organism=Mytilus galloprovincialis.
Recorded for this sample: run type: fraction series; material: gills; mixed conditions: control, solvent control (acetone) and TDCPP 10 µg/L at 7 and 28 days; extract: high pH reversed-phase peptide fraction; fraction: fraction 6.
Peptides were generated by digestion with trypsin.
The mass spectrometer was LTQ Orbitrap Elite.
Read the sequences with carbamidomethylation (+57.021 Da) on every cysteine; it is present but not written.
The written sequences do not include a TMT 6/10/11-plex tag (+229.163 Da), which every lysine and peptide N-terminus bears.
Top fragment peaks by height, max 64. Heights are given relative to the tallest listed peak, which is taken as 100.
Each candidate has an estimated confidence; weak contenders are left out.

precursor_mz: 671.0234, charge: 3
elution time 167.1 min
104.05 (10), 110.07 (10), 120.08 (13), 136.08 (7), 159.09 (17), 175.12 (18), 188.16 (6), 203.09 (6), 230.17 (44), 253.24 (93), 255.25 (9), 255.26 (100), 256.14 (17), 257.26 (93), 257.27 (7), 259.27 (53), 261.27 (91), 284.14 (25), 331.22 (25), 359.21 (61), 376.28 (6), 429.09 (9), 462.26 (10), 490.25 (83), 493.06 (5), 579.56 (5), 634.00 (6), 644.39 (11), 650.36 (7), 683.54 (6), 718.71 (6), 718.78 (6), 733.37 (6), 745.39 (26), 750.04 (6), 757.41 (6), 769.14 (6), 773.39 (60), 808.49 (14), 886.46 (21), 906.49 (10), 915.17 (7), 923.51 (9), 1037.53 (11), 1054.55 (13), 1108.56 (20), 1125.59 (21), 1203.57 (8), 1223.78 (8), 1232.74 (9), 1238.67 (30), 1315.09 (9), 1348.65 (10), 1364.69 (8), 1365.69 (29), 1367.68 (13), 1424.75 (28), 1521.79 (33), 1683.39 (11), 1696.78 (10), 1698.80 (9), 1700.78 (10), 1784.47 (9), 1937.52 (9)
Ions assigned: y1 at 175.12, y3(2+) at 331.22, y4 at 808.49, y5 at 923.51, y5(2+) at 462.26, y6 at 1054.55, y7 at 1125.59, y8 at 1238.67, y9 at 1424.75, y10 at 1521.79, b1 at 359.21, b2 at 490.25, b4 at 773.39, b5 at 886.46, b8 at 1203.57, y3-NH3 at 644.39, y5-NH3 at 906.49, y6-NH3 at 1037.53, y7-NH3 at 1108.56, a4 at 745.39, immonium M at 104.05, immonium F at 120.08, immonium W at 159.09, cleaved tag at 230.17
Sequences that fit:
1. EMPWLAMDFEKR: 0.99
Modified residues: only the fixed ones
Molecular formula: C86[13C]8H145N19[15N]2O23S2
Calculated monoisotopic mass: 2010.0473 Da
Intensity explained: 44%
Bond coverage: 10 of 11
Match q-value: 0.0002
Protein's organism: Mytilus galloprovincialis